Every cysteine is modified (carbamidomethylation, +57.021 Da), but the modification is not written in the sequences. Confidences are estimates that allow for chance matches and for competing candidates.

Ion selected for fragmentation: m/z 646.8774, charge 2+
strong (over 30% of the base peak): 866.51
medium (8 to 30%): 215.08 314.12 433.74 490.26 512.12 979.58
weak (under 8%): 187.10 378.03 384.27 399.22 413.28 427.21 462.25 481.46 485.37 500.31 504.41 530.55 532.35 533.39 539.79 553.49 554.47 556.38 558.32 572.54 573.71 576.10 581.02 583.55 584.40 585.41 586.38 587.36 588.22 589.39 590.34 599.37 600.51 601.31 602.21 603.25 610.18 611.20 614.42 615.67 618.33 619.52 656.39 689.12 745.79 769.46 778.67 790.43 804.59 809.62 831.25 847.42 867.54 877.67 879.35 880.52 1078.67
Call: TLVIPIGHWTR, 99%
Modified residues: none; Precursor mass error: +0.1 ppm; Share of listed intensity explained: 53%; Bonds covered: 7 of 10; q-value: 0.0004; Organism: Saccharomyces cerevisiae; Stretches of unproven order: T1-L2, W9-R11
What each peak is: 866.51 [y7], 433.74 [y7²⁺], 314.12 [b3], 490.26 [y8²⁺], 215.08 [b2], 979.58 [y8], 656.39 [y5], 867.54 [y7 iso1], 769.46 [y6], 187.10 [a2], 619.52 [b6-H2O], 1078.67 [y9], 462.25 [y3], 599.37 [y4]

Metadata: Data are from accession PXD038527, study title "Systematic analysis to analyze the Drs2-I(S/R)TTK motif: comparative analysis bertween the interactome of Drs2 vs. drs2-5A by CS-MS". The sample was prepared from Saccharomyces cerevisiae. The study examines which proteins bind the ISTTK motif in the N-terminal tail of the yeast flippase Drs2. GFP pull-downs after in vivo DSSO crosslinking compare the interactome of Drs2-GFP with that of the drs2-5A-GFP mutant (ISTTK replaced by AAAAA). Peptides were generated by digestion with trypsin. Measured on LTQ Orbitrap Velos (CID). Expect fragment mass errors of up to 0.5 m/z.